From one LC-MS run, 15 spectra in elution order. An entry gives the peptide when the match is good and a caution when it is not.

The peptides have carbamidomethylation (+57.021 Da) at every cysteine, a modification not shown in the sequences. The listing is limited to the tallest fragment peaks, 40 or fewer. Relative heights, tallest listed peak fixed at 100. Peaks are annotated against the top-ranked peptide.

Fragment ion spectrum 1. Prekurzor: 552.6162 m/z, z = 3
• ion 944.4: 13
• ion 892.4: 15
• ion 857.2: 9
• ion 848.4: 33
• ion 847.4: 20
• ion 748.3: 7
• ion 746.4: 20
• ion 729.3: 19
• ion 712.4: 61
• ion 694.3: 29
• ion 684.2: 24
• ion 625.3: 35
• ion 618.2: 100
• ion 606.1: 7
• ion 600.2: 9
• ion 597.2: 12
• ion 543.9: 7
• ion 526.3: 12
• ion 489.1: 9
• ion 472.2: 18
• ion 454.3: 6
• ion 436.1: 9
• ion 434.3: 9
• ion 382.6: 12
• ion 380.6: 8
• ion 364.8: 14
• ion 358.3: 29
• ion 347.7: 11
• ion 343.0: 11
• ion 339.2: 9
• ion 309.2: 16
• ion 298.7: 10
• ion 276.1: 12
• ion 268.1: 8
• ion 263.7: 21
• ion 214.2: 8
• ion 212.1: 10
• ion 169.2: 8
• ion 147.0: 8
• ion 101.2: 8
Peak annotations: y1 at 147.0; y2 at 276.1; b3 at 358.3; y4 at 434.3; a5 at 526.3; y6-H2O at 600.2; y6 at 618.2; b6 at 625.3; b7-H2O at 694.3; b7 at 712.4; y7-NH3 at 729.3; y7 at 746.4; y8 at 847.4; y9 at 944.4
Suggested sequence: SRNPVASPTQPSGTEK, probability 98%
Elemental formula: C68H114N22O26
Monoisotopic mass: 1654.8275 Da
Mass error: -0.4 ppm
Explained intensity: 55%
Measured neutral mass: 1654.827 Da

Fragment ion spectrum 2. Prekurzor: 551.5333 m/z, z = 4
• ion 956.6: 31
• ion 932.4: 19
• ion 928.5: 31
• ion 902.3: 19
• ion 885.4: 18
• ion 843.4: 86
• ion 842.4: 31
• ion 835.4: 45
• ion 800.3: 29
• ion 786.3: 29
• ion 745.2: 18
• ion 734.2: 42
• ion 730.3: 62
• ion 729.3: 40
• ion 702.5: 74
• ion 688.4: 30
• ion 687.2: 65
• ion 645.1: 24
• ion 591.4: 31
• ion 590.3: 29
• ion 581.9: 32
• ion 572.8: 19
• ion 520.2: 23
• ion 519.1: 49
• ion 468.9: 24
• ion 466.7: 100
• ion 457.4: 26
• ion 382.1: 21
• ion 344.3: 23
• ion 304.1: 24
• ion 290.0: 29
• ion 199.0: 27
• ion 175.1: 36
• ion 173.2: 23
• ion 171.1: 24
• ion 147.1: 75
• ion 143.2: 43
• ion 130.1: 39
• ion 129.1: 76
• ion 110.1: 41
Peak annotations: H immonium at 110.1; y1 at 175.1; y2 at 304.1; y6++ or b6-H2O++ at 344.3; y12+++ at 457.4; y4 at 519.1; y4 isotope at 520.2; y5 at 590.3; y10++ at 591.4; b11++ at 645.1; y6 at 687.2; y6 isotope at 688.4; b12++ at 702.5; y7 at 800.3; b15++ at 843.4
Suggested sequence: KLHQVVETSHEDLPASQER, probability 99%
Elemental formula: C93H151N29O33
Monoisotopic mass: 2202.1029 Da
Mass error: +0.5 ppm
Explained intensity: 39%
Measured neutral mass: 2202.104 Da

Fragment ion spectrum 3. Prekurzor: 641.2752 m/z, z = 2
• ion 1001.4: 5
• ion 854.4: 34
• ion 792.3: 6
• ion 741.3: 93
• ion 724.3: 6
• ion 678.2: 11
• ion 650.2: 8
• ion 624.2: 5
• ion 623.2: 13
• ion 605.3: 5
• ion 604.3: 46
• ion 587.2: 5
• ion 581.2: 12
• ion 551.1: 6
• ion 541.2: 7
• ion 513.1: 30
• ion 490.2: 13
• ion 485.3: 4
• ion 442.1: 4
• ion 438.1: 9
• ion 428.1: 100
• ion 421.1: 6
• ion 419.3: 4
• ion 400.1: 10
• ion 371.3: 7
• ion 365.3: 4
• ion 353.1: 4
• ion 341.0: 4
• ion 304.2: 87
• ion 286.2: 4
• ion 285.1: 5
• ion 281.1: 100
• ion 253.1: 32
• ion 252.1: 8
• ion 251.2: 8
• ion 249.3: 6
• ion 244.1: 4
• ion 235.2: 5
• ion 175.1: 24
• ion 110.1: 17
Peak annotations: y1 at 175.1; y2 or b3 at 304.2; b4 at 419.3; y8++ at 490.2; y5-H2O at 587.2
Suggested sequence: [+42.0106]-SSSDEETLSER, probability 90%
Elemental formula: C49H80N14O26
Monoisotopic mass: 1280.5368 Da
Mass error: -0.8 ppm
Explained intensity: 17%
Measured neutral mass: 1280.536 Da

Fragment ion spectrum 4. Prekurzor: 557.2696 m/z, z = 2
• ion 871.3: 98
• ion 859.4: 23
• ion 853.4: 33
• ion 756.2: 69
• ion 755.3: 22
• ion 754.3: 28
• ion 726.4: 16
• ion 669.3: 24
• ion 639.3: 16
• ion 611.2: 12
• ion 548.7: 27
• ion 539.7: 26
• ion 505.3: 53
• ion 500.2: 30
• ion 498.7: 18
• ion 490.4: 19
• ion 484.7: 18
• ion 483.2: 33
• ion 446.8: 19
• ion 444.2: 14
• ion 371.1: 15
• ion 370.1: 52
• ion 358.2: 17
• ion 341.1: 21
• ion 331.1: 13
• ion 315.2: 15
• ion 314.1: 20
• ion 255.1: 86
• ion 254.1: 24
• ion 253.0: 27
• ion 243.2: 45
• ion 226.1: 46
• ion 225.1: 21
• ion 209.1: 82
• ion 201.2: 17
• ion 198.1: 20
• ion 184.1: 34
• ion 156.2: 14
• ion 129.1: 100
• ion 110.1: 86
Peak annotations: H immonium at 110.1; b2-H2O at 225.1; b2-NH3 at 226.1; b2 at 243.2; y2 at 255.1; b3-NH3 at 341.1; b3 at 358.2; y3 at 370.1; y3 isotope at 371.1; y4 at 483.2; b8++ at 498.7; y8++ at 500.2; y5 at 669.3; b6-H2O at 726.4; y6 at 756.2; b7 at 859.4; y7 at 871.3
Suggested sequence: NKDSWLDHV, probability 99%
Elemental formula: C49H72N14O16
Monoisotopic mass: 1112.5251 Da
Mass error: -0.4 ppm
Explained intensity: 52%
Measured neutral mass: 1112.525 Da

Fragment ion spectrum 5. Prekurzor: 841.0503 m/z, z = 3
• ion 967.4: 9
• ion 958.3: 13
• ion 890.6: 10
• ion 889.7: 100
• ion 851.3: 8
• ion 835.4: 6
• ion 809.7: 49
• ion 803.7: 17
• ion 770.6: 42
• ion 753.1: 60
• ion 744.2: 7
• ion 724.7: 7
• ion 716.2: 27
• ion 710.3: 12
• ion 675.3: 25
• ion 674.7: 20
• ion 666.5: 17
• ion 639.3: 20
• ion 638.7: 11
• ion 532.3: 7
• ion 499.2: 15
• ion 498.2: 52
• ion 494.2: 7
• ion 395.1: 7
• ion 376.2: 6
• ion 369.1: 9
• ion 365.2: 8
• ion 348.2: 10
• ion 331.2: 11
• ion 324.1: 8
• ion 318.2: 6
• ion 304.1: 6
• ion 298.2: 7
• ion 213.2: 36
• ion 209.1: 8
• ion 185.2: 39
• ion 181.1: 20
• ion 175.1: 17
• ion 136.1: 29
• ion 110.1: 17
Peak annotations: H immonium at 110.1; Y immonium at 136.1; y1 at 175.1; a2 at 185.2; b2 at 213.2; b5++ at 304.1; y2-NH3 at 318.2; a3 at 348.2; b3 at 376.2; y3 at 498.2; y3 isotope at 499.2; y16+++ at 639.3; y11++ at 674.7; y5 at 710.3; y12++ at 724.7; y13++ at 753.1; y19+++ at 770.6; y20+++ at 803.7; y14++ at 809.7; p-H2O+++ at 835.4; y15++ at 889.7; y16++ at 958.3; y7 at 967.4
Suggested sequence: LVYCAHCLGVPGARPCPDYCR, probability 99%
Elemental formula: C107H165N33O30S4
Monoisotopic mass: 2520.1283 Da
Mass error: +0.3 ppm
Explained intensity: 75%
Measured neutral mass: 2520.129 Da

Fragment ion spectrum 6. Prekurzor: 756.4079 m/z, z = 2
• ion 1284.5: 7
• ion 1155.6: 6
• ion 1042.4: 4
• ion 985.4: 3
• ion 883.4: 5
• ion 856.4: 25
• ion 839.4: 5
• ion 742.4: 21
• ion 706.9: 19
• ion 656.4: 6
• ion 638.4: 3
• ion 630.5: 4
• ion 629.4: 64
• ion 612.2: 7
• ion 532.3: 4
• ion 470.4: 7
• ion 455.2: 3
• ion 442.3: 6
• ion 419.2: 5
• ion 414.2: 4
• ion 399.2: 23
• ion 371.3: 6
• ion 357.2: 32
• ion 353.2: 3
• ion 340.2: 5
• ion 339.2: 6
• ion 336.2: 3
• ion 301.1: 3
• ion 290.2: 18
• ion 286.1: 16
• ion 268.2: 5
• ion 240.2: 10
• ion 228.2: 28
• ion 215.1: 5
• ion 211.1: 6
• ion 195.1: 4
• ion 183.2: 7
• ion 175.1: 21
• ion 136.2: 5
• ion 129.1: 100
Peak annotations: y1 at 175.1; b2-NH3 at 211.1; b2 at 228.2; y2 at 290.2; b3-H2O at 339.2; b3 at 357.2; y3 at 419.2; a4 at 442.3; b4 at 470.4; y4 at 532.3; y5 at 629.4; y5 isotope at 630.5; b6-H2O at 638.4; b6 at 656.4; y12++ at 706.9; y6 at 742.4; y7-NH3 at 839.4; y7 at 856.4; b8 at 883.4; y8 at 985.4; y9 at 1042.4; y10 at 1155.6; y11 at 1284.5
Suggested sequence: VKELGENLPIEDR, probability 99%
Elemental formula: C65H110N18O23
Monoisotopic mass: 1510.7991 Da
Mass error: +1.4 ppm
Explained intensity: 59%
Measured neutral mass: 1510.801 Da

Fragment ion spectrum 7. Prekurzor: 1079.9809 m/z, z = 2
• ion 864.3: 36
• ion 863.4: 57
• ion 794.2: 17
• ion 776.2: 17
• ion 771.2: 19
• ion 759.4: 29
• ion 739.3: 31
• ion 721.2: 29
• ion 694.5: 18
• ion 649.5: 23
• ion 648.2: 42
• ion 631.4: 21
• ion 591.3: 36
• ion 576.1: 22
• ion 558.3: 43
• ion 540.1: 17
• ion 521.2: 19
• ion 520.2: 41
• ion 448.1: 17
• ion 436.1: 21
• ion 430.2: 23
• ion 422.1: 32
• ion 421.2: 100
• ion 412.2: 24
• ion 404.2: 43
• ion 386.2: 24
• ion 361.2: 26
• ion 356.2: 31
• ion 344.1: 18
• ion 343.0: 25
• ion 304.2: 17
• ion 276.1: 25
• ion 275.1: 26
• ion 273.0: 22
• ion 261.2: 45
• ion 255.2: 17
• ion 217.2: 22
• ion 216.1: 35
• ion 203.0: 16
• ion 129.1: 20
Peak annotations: y1-H2O at 129.1; b2 at 203.0; y2 at 261.2; b3 at 304.2; b4 at 361.2; y3 at 421.2; y3 isotope at 422.1; b5-H2O at 430.2; b5 at 448.1; y4 at 520.2; b6-H2O at 558.3; b6 at 576.1; y5 at 591.3; y6 at 648.2; b7 at 739.3; y7-NH3 at 759.4; y8 at 863.4; y8 isotope at 864.3
Suggested sequence: SDTGSQYIEDSISQGAVCNK, probability 99%
Elemental formula: C87H139N25O37S
Monoisotopic mass: 2157.9484 Da
Mass error: -0.6 ppm
Explained intensity: 55%
Measured neutral mass: 2157.947 Da

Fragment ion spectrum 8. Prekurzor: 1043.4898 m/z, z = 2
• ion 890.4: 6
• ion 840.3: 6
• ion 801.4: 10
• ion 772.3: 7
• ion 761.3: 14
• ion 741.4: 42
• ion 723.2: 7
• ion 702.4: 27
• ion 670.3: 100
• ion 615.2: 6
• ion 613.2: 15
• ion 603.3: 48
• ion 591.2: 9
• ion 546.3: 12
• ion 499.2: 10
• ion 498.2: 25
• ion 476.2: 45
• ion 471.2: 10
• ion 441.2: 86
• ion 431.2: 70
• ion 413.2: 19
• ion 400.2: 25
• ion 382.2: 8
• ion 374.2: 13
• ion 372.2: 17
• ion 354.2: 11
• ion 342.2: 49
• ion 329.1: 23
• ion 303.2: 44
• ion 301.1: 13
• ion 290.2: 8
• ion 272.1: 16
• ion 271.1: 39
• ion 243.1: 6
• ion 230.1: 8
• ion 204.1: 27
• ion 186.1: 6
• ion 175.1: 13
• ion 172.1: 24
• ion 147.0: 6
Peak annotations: b2 at 172.1; y1 at 175.1; a3 at 243.1; b3 at 271.1; y2 at 290.2; y4 at 476.2; y5 at 591.2; b6 at 613.2; y7 at 761.3; y14++ at 801.4; y8 at 890.4
Suggested sequence: NGVITQYSVAYEAVDGEDR, probability 98%
Elemental formula: C89H136N24O34
Monoisotopic mass: 2084.9651 Da
Mass error: -0.0 ppm
Explained intensity: 20%
Measured neutral mass: 2084.965 Da

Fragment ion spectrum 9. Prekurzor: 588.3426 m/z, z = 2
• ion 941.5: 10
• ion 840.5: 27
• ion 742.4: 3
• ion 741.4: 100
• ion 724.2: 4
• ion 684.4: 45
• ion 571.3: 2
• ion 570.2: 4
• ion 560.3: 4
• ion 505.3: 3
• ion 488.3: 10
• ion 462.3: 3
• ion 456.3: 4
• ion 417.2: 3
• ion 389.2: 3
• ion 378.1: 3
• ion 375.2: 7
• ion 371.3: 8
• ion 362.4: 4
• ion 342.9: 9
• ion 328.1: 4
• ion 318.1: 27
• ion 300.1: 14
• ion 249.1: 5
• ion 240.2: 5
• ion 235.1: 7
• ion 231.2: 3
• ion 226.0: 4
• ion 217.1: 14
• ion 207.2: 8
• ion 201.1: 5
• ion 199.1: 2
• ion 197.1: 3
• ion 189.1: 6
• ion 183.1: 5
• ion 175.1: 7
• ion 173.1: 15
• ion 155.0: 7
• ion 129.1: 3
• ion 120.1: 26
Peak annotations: y1 at 175.1; a2 at 207.2; b2-H2O at 217.1; b2 at 235.1; b3-H2O at 318.1; y6++ at 342.9; y7++ at 371.3; y3 at 375.2; b4-H2O at 417.2; y4 at 488.3; y6 at 684.4; y7 at 741.4; y7 isotope at 742.4; y8 at 840.5; y9 at 941.5
Suggested sequence: FSTVGPVLSIR, probability 99%
Elemental formula: C54H90N14O15
Monoisotopic mass: 1174.6710 Da
Mass error: -0.3 ppm
Explained intensity: 67%
Measured neutral mass: 1174.671 Da

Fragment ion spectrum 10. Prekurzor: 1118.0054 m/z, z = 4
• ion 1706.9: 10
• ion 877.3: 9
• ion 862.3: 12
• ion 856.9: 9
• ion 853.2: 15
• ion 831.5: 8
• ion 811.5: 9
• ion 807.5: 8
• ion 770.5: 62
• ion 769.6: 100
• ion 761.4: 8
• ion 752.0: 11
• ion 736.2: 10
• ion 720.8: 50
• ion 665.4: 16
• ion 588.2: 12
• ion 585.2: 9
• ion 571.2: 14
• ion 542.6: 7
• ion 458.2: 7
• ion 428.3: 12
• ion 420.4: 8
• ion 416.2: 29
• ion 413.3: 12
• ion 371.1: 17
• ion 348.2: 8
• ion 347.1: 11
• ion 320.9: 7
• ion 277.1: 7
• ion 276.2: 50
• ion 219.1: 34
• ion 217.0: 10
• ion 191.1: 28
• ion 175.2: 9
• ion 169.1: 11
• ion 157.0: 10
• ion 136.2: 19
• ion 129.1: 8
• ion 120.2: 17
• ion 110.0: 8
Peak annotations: H immonium at 110.0; F immonium at 120.2; Y immonium at 136.2; y1 at 175.2; a2 at 191.1; b2 at 219.1; b3 at 276.2; a4 at 347.1; y3 at 416.2; b5-H2O at 458.2; y5-NH3 at 571.2; y5 at 588.2; y13++ at 720.8; y14++ at 769.6
Suggested sequence: AFGVTDEGFSVCCHIHGFAPYFYTPAPPGFGPEHMGDLQR, probability 60%
Measured neutral mass: 4467.992 Da

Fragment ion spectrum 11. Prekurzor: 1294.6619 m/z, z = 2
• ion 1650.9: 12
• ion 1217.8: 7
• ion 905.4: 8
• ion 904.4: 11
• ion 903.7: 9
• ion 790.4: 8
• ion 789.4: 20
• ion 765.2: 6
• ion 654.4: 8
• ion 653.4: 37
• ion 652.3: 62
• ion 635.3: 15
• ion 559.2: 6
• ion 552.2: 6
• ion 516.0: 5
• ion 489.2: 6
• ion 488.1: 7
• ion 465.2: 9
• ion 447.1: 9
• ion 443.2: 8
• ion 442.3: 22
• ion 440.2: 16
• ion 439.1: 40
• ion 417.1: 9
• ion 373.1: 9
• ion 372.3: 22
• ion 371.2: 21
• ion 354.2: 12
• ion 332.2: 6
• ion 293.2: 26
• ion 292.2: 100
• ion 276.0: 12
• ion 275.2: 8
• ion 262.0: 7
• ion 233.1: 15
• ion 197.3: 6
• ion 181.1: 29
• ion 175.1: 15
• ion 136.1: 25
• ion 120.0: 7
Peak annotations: F immonium at 120.0; y1 at 175.1; b2-NH3 at 275.2; b2 at 292.2; y3-NH3 at 354.2; y3 at 371.2; b3 at 439.1; b3 isotope at 440.2; y4 at 442.3; y4 isotope at 443.2; b4 at 552.2; y6-NH3 at 635.3; y6 at 652.3; y7 at 789.4; y7 isotope at 790.4
Suggested sequence: YQFLADSDTSLMLSLNHPLAPVR, probability 90%
Elemental formula: C116H182N30O35S
Monoisotopic mass: 2587.3105 Da
Mass error: -0.5 ppm
Explained intensity: 54%
Measured neutral mass: 2587.309 Da

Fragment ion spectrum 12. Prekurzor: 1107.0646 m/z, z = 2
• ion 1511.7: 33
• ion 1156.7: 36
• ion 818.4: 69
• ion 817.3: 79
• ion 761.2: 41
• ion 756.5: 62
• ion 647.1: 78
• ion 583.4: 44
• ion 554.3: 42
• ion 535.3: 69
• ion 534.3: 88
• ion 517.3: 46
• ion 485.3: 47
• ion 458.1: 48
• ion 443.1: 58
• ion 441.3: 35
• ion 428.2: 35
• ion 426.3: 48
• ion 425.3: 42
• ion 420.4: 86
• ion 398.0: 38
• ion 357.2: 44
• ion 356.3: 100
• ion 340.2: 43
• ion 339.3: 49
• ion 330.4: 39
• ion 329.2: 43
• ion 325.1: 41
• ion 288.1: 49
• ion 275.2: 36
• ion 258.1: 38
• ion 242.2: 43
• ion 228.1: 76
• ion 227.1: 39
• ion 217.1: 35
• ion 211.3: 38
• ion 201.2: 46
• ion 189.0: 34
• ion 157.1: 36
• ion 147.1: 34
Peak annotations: y1 at 147.1; b3-H2O at 228.1; y2-H2O at 242.2; y3 at 420.4; b5-H2O at 428.2; y4 at 534.3; y5 at 647.1; y7 at 817.3
Suggested sequence: GTSEAGISPGNSPLQGLINCLK, probability 60%
Measured neutral mass: 2212.115 Da

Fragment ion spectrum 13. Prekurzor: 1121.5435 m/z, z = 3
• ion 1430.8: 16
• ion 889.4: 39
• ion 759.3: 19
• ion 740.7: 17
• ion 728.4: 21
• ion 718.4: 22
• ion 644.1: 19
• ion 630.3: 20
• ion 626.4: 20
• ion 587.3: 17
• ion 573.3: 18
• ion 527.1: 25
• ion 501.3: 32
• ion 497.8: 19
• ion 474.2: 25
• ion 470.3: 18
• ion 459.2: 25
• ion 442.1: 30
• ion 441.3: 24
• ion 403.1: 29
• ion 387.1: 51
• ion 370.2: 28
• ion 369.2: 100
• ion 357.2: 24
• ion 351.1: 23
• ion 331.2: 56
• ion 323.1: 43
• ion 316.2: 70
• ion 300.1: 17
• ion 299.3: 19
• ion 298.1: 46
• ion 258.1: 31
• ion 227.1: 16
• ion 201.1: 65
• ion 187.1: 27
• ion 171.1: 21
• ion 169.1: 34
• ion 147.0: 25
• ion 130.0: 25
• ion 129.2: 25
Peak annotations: y1 at 147.0; b2-H2O at 169.1; b2 at 187.1; y2-NH3 at 201.1; b3-H2O at 298.1; b3 at 316.2; y3 at 331.2; b8++ at 351.1; b4-H2O at 369.2; b4-H2O isotope at 370.2; b4 at 387.1; y5 at 501.3; b6 at 573.3; b7-H2O at 626.4; b7 at 644.1; y9 at 889.4
Suggested sequence: EGEAVSAGDALCEIETDKAVVTLDASDDGILAK, probability 90%
Elemental formula: C140H232N36O57S
Monoisotopic mass: 3361.6083 Da
Mass error: +0.1 ppm
Explained intensity: 54%
Measured neutral mass: 3361.609 Da

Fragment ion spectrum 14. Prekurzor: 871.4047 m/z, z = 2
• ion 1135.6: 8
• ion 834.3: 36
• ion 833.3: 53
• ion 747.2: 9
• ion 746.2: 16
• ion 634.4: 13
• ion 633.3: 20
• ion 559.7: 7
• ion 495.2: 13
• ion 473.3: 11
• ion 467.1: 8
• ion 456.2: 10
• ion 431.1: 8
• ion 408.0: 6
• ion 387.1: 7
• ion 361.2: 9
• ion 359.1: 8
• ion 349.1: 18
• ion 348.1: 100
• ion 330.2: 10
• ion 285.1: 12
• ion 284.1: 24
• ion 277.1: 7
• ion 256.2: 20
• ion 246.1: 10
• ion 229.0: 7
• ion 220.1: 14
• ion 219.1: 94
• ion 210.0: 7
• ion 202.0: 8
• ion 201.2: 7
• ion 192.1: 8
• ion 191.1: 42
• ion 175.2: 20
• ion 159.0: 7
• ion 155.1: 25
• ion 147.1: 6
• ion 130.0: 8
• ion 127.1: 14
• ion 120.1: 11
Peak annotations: F immonium at 120.1; W immonium at 159.0; y1 at 175.2; a2 at 191.1; b2-H2O at 201.2; b2-NH3 at 202.0; b2 at 219.1; y2-NH3 at 229.0; y2 at 246.1; b3-H2O at 330.2; b3 at 348.1; y3 at 359.1; y4-NH3 at 456.2; y4 at 473.3; b4 at 495.2; y5 at 633.3; y7 at 833.3; y7 isotope at 834.3
Suggested sequence: M[+15.9949]AEFLDWSLCNLAR, probability 99%
Elemental formula: C76H116N20O23S2
Monoisotopic mass: 1740.7964 Da
Mass error: -0.9 ppm
Explained intensity: 65%
Measured neutral mass: 1740.795 Da

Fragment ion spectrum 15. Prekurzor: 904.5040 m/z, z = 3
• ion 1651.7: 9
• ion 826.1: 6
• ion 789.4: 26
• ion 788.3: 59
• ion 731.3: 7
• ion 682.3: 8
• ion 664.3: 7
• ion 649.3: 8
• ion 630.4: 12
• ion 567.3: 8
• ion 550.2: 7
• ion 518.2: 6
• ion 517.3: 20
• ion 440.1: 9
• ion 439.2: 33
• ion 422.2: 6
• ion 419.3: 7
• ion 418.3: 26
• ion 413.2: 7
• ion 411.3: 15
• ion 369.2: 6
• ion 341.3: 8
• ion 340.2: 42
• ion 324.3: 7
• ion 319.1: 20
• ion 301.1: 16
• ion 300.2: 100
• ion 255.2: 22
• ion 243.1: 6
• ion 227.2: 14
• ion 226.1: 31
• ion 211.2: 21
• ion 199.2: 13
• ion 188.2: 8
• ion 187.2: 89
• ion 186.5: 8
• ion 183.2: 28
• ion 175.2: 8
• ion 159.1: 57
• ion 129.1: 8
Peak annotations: a2 at 159.1; y1 at 175.2; b2 at 187.2; b3 at 300.2; y3 at 319.1; b4 at 413.2; y4 at 418.3; y4 isotope at 419.3; y5 at 517.3; y5 isotope at 518.2; y6 at 630.4; y8 at 788.3; y8 isotope at 789.4; y15++ at 826.1
Suggested sequence: SVILPLPQNVKDYLLDDGTLVVSGR, probability 90%
Elemental formula: C122H203N31O38
Monoisotopic mass: 2710.4905 Da
Mass error: -0.1 ppm
Explained intensity: 56%
Measured neutral mass: 2710.490 Da

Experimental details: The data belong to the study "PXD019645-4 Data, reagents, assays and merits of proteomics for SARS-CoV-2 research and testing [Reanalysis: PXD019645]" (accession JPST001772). Proteins were proteolysed with trypsin. The data come from Orbitrap Fusion Lumos. Fragment masses are of low resolution, good to about 0.5 m/z.